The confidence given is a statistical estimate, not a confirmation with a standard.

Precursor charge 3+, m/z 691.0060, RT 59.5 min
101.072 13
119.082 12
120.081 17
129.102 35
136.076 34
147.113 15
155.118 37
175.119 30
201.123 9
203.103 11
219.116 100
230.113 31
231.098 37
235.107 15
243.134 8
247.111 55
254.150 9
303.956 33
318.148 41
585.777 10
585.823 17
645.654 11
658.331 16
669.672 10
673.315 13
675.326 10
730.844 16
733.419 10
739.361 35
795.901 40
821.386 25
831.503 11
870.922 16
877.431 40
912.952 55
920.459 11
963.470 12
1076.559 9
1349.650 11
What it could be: {"M(+15.99)VAYLQDSALDDERLTSK": 0.99}
Mods: oxidation on M1; Elemental formula: C87H143N23O33S; Share of listed intensity explained: 61%; Cleavages seen: 9 of 17; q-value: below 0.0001; Protein: GRB10-interacting GYF protein 2 (Gigyf2, Q6Y7W8); Protein positions: 499-516; Species: Mus musculus; Observed mass: 2069.996 Da; Order not shown by the fragments: M1-V2, D7-A9, E13-S17
Labelled peaks:
101.072 13 Q immonium
119.082 12 unassigned
120.081 17 unassigned
129.102 35 y1-H2O
136.076 34 Y immonium
147.113 15 y1
155.118 37 unassigned
175.119 30 unassigned
201.123 9 unassigned
203.103 11 unassigned
219.116 100 a2
230.113 31 unassigned
231.098 37 unassigned
235.107 15 int AY
243.134 8 unassigned
247.111 55 b2
254.150 9 b3-CH4SO
303.956 33 unassigned
318.148 41 b3
585.777 10 unassigned
585.823 17 unassigned
645.654 11 unassigned
658.331 16 unassigned
669.672 10 precursor-CH4SO³⁺
673.315 13 unassigned
675.326 10 y12²⁺
730.844 16 y13-NH3²⁺
733.419 10 y6
739.361 35 y13²⁺
795.901 40 y14²⁺
821.386 25 unassigned
831.503 11 unassigned
870.922 16 unassigned
877.431 40 y15²⁺
912.952 55 y16²⁺
920.459 11 unassigned
963.470 12 y8
1076.559 9 y9
1349.650 11 y12

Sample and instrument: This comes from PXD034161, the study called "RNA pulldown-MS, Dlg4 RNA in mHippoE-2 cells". Derived from Mus musculus. Sample conditions: strain: mHippoE-2; material: hippocampal cell line lysate; extract: RNA pulldown, streptavidin-agarose, biotin elution. Protease for the digest: trypsin. The instrument used was Q Exactive HF.